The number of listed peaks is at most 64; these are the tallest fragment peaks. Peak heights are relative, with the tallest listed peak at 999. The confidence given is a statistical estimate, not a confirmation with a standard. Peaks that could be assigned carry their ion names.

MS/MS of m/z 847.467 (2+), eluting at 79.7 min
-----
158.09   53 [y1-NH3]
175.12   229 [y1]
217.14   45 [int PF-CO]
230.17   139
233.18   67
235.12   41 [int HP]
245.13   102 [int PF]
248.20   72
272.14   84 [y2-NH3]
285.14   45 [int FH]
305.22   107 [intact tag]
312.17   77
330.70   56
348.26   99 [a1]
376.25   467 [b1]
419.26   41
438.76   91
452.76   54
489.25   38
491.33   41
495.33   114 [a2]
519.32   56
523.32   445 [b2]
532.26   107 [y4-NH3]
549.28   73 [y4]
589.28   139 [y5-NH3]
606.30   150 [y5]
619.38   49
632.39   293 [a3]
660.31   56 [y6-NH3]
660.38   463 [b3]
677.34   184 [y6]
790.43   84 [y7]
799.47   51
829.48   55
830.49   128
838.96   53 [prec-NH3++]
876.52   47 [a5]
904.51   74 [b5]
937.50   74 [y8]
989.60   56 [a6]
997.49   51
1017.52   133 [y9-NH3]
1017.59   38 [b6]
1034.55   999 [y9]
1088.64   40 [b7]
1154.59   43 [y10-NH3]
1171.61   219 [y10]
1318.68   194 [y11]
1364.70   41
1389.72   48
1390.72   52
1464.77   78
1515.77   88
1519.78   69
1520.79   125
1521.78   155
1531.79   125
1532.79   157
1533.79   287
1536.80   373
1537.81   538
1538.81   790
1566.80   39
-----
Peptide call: [TMTpro]-AFHPFIAGPYNR
Confidence: 0.99
Formula: C75[13C]7H117N19[15N]2O18
Theoretical neutral mass: 1692.9061 Da
Share of listed intensity explained: 57%
Bonds covered: 9 of 11
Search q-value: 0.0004
Protein: Vigilin (Hdlbp, Q8VDJ3)
Taxon: Mus musculus
Order not fixed by the main ion series: P9-N11

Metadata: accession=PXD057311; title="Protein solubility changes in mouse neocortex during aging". The sample derives from Mus musculus. Neocortex tissue fractions run on short gels, in-gel trypsin digestion, TMT 18-plex labelling, pooling, basic pH reverse phase fractionation, nano C18 LC-MS/MS (90 min gradient) in data-dependent HCD mode on an Orbitrap. The sample: run type: fraction series; material: neocortex; fraction: basic pH fraction 30. Proteins were subjected to digestion with trypsin. Peptides were fragmented with HCD and the spectra were recorded on Orbitrap Exploris 480.